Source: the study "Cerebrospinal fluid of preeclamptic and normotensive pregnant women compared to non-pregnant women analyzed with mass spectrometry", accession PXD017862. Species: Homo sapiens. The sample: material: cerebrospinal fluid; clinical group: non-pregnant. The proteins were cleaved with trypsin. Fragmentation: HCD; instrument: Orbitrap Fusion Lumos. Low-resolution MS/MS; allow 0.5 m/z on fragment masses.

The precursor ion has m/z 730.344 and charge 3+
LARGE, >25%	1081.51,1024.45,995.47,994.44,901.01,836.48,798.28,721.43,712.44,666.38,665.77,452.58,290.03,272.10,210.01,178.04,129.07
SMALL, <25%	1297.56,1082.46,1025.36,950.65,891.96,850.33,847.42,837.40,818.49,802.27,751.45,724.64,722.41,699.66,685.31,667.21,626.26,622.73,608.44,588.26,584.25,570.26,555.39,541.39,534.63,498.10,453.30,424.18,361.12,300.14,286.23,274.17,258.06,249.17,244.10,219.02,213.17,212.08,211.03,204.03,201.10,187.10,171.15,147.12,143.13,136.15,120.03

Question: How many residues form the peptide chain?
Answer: 21 amino acid residues.

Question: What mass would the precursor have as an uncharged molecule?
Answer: 2188.010 Da, from (m/z − 1.00728) × 3.

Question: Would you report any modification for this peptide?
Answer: No.

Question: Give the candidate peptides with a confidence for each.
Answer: MSAVEGICTSESPVIDHQGTK, 99%

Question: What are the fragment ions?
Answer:
129.07  y1-H2O
147.12  y1
219.02  b2
272.10  b3-H2O
290.03  b3
361.12  a4 or y10^3
541.39  y10^2
570.26  y5
685.31  y6
699.66  y13^2
751.45  y14^2
798.28  y7
836.48  y16^2
891.96  y17-H2O^2
901.01  y17^2
950.65  y18^2
994.44  y9
995.47  y9 13C
1081.51  y10
1082.46  y10 13C
1297.56  y12

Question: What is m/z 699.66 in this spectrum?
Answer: The peak at m/z 699.66 comes from y13^2, that is, the last 13 residues (TSESPVIDHQGTK), charge 2+.